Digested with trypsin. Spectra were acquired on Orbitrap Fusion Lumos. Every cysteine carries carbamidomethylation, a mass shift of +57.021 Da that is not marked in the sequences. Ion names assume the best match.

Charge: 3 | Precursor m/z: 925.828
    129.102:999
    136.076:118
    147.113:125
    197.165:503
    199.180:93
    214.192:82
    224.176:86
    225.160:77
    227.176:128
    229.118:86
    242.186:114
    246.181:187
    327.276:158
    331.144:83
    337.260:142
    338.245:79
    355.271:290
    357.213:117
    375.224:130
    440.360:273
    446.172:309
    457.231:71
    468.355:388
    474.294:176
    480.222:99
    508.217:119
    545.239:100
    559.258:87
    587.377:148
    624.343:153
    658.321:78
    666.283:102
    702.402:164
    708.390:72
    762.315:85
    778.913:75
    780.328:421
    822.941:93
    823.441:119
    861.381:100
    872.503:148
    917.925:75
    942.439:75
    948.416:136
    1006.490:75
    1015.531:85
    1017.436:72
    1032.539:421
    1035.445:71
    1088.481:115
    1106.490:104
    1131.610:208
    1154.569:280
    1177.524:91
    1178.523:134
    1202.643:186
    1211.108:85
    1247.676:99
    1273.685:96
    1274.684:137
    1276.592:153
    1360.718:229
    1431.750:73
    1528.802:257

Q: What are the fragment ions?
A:
147.113: y1 +K
246.181: y2 +V
375.224: y3 +E
474.294: y4 +V
587.377: y5 +I
702.402: y6 +D
872.503: y8 +GL
1032.539: y9 +C
1131.610: y10 +V
1202.643: y11 +A
1273.685: y12 +A
1360.718: y13 +S
1431.750: y14 +A
1528.802: y15 +P
1154.569: y23^2+
1211.108: y24^2+ +I
242.186: b2 +KI
355.271: b3 +I
468.355: b4 +I
1247.676: b12
624.343: b12^2+
708.390: b14^2+ +PA
822.941: b17^2+ +SAA
129.102: y1-18
357.213: y3-18
224.176: b2-18
225.160: b2-17
337.260: b3-18
338.245: b3-17
778.913: b16-17^2+
214.192: a2
327.276: a3
440.360: a4
199.180: internal II-28
227.176: internal II
229.118: internal LD
331.144: internal AVC
446.172: internal CGLD
457.231: internal DIVE
508.217: internal PDSAH
823.441: b17^2+ isotope
1274.684: y12 isotope

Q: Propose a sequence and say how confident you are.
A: KIIIPDSAHGTNPASAAVCGLDIVEVK
P(correct): 0.99